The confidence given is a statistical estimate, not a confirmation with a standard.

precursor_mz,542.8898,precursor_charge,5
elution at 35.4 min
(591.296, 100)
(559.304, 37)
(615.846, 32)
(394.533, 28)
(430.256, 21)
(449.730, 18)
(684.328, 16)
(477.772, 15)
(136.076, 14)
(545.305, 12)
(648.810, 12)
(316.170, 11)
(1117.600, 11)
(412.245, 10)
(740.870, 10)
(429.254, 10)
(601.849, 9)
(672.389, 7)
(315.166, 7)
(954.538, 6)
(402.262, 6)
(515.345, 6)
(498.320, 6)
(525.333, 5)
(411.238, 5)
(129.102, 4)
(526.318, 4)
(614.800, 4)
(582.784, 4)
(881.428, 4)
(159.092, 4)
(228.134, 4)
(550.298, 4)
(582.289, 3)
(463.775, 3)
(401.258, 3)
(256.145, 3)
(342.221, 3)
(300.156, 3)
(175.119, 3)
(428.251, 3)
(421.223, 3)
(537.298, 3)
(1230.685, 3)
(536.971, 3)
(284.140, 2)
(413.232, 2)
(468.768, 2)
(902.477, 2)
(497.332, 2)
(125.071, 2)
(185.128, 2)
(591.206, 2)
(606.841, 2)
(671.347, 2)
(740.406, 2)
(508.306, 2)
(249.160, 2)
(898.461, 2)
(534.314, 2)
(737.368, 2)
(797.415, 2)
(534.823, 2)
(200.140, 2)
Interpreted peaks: 136.076 immonium Y; 159.092 immonium W; 175.119 y1; 185.128 internal-LA; 256.145 internal-PW-CO; 284.140 internal-PW; 300.156 y7(3+); 394.533 y9(3+); 449.730 y7(2+); 468.768 b9-H2O(2+); 477.772 b9(2+); 550.298 b10-H2O(2+); 559.304 b10(2+); 582.289 y9-H2O(2+); 582.784 y9-NH3(2+); 591.296 y9(2+); 606.841 b11-H2O(2+); 615.846 b11(2+); 648.810 y10(2+); 672.389 b12(2+); 684.328 y11(2+); 737.368 y5-NH3; 740.406 b7; 740.870 y12(2+); 797.415 y13(2+); 881.428 y7-NH3; 898.461 y7; 954.538 b9; 1117.600 b10; 1230.685 b11
Peptide call: SKDGRPVTLYILADPWGSPYRYR (confidence 90%)
PTMs: none
Chemical formula: C125H188N34O34
Error: +3.6 ppm
Cleavages seen: 9 of 22
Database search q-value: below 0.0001
Protein match: Prepilin-type N-terminal cleavage/methylation domain-containing protein (Amuc_1583, B2ULL6)
Residues: 142-164

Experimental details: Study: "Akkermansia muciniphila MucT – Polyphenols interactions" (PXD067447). In terms of species, the sample is from Akkermansia muciniphila ATCC BAA-835. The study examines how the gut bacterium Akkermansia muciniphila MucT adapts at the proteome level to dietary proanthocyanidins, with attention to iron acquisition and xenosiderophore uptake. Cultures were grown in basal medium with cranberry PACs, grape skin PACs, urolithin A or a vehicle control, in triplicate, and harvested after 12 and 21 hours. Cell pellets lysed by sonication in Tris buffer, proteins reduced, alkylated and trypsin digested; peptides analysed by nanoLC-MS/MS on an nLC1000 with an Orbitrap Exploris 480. Recorded for this sample: strain: MucT (ATCC BAA-835); material: cells; medium: basal medium; treatment: vehicle control; time: 12 h. Enzyme: trypsin. Fragmentation by HCD; spectra measured on Orbitrap Exploris 480.